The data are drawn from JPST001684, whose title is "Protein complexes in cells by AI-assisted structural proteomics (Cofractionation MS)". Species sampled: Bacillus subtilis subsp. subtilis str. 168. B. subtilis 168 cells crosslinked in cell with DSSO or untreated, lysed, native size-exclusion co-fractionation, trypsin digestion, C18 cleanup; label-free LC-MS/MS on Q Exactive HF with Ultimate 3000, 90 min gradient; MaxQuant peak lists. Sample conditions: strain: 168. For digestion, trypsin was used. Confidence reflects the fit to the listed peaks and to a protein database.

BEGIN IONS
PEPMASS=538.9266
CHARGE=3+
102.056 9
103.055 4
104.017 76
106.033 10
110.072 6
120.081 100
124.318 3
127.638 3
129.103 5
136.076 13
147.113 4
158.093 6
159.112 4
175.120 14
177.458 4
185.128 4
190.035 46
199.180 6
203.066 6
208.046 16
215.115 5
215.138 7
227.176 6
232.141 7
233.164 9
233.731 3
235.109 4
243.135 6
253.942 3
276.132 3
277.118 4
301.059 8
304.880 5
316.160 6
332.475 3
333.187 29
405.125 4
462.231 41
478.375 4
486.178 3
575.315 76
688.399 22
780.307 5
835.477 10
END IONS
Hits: {"VSDSDFEFILETGR": "99%"}
Formula: C71H107N17O26
Calculated mass: 1613.7573 Da
Mass error: +0.4 ppm
Bonds covered: 7 of 13
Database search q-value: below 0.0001
Source protein: Putative NAD(P)H nitroreductase YfkO (yfkO, O34475)
Taxon: Bacillus subtilis
Measured neutral mass: 1613.758 Da
Peaks accounted for:
y1	175.120
y2	232.141
y3	333.187
y4	462.231
y5	575.315
y6	688.399
y7	835.477
b7	780.307
y1-NH3	158.093
y2-NH3	215.115
y3-NH3	316.160
b5-H2O	486.178
a2	159.112
int IL-CO	199.180
int SD	203.066
int LE-CO	215.138
int IL	227.176
int LE	243.135
int FE	277.118
int SDSD	405.125
immonium E	102.056
immonium F	120.081